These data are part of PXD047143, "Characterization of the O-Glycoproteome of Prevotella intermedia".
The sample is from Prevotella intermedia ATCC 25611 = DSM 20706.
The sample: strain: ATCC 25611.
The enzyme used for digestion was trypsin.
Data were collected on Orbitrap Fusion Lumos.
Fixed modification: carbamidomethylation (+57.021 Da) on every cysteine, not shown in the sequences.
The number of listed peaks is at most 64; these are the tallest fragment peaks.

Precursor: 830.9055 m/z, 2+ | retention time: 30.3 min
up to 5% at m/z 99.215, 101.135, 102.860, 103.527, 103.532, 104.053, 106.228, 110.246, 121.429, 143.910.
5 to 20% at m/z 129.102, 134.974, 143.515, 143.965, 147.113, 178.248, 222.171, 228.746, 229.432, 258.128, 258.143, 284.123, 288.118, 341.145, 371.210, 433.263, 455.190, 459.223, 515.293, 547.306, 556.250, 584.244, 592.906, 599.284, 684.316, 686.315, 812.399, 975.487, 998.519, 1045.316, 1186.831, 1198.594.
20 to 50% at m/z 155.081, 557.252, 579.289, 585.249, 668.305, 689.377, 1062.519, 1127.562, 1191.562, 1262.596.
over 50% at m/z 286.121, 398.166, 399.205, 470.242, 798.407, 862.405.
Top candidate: (+26.02)-AGMLAESIPADM(+15.99)REK
Estimated confidence: high, 90%
Other possibilities: none
Precursor mass error: +0.3 ppm; Matched intensity: 68%; Cleavages seen: 9 of 14; Precursor neutral mass: 1659.796 Da; Order not fixed by the main ion series: A1-G2, P9-D11, M12-E14
Ions assigned:
104.05 → immonium M
129.10 → y1-H2O
147.11 → y1
155.08 → b2
258.13 → a3
258.14 → y2-H2O
284.12 → int(PAD)
286.12 → b3
288.12 → int(AES)
371.21 → a4
399.21 → b4
470.24 → b5
515.29 → y4-CH4SO
579.29 → y4
599.28 → b6
668.31 → b7-H2O
686.32 → b7
798.41 → y7-CH4SO
862.41 → y7
975.49 → y8
998.52 → y9-CH4SO
1062.52 → y9
1127.56 → y10-CH4SO
1191.56 → y10
1198.59 → y11-CH4SO
1262.60 → y11